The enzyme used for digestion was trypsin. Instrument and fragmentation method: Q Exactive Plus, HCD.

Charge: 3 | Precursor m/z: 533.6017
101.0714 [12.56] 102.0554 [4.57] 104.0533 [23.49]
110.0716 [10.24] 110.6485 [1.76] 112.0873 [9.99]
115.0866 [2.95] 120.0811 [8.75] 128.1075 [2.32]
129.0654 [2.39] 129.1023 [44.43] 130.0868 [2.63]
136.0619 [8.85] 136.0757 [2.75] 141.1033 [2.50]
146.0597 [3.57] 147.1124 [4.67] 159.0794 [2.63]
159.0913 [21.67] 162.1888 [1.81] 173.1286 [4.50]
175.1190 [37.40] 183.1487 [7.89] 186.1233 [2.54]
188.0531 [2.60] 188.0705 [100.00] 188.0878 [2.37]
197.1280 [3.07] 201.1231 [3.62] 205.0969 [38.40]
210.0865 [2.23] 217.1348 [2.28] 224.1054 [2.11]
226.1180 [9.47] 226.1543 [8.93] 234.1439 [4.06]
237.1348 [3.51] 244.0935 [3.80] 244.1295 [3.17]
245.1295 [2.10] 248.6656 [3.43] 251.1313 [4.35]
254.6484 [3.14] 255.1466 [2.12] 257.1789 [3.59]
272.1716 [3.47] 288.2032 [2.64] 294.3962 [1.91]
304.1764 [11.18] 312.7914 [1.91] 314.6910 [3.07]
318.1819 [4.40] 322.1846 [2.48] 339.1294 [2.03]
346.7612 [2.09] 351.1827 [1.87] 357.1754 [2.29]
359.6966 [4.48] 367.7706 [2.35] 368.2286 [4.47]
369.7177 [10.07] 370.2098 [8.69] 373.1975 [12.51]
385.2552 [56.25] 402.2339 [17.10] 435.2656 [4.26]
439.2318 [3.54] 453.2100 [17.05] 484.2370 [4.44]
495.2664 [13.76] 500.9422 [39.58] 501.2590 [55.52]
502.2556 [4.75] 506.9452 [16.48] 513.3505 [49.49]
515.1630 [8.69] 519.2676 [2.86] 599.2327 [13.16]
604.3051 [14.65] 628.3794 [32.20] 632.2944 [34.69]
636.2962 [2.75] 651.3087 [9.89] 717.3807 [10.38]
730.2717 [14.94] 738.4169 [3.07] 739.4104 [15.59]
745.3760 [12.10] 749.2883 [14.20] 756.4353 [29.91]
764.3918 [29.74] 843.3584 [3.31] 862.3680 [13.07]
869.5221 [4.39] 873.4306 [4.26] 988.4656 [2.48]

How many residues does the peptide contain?
Its length is 12 residues.

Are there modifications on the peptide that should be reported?
Modified: yes (phosphorylation on S3).

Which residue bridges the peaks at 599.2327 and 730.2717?
The separation is 131.0390, consistent with methionine (M) at residue mass 131.0405.

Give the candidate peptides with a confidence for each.
RFS[Phospho]QMLQDKPLR (near certain)

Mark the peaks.
101.0714  immonium Q
104.0533  immonium M
112.0873  immonium R-17
120.0811  immonium F
175.1190  y1
217.1348  int ML-28
226.1543  int KP
244.0935  int QD
244.1295  int DK
245.1295  int ML
248.6656  y4-17^2
251.1313  b4-98^2
257.1789  y4^2
288.2032  y2
304.1764  b2
314.6910  y5^2
357.1754  int LQD
368.2286  y3-17
369.7177  y6-18^2
370.2098  y6-17^2
373.1975  b3-98
385.2552  y3
435.2656  y7^2
500.9422  p-98^3
501.2590  b4-98
513.3505  y4
599.2327  b4
628.3794  y5
632.2944  b5-98
730.2717  b5
739.4104  y6-17
745.3760  b6-98
756.4353  y6
843.3584  b6
869.5221  y7
988.4656  b8-98